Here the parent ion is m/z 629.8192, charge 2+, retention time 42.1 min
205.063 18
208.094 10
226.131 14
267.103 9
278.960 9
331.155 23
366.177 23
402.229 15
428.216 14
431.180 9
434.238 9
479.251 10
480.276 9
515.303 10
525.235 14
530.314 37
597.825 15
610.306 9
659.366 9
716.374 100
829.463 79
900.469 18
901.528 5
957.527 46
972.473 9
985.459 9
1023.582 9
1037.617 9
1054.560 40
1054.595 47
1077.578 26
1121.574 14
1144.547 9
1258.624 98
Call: M(+15.99)GPGALGEQQVR
Assignment confidence: secure
Molecular formula: C51H87N17O18S
Theoretical neutral mass: 1257.6136 Da
Cleavages seen: 7 of 11
Species: Xenopus laevis
Order taken from the database: M1-G2, G4-A5, V11-R12
Identified fragments:
m/z 205.063: b(2)
m/z 428.216: int. LGEQ
m/z 479.251: y(9)++
m/z 530.314: y(4)
m/z 597.825: p-CH4SO++
m/z 659.366: y(5)
m/z 716.374: y(6)
m/z 829.463: y(7)
m/z 957.527: y(9)
m/z 985.459: b(10)
m/z 1054.560: y(10)

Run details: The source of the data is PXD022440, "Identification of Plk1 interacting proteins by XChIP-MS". Sample from Xenopus laevis. Recorded for this sample: material: chromatin immunoprecipitate from sperm nuclei replicated in egg extract; extract: formaldehyde cross-linked chromatin immunoprecipitation, in-gel tryptic digest. The proteins underwent trypsin digestion. Acquisition instrument: TripleTOF 4600.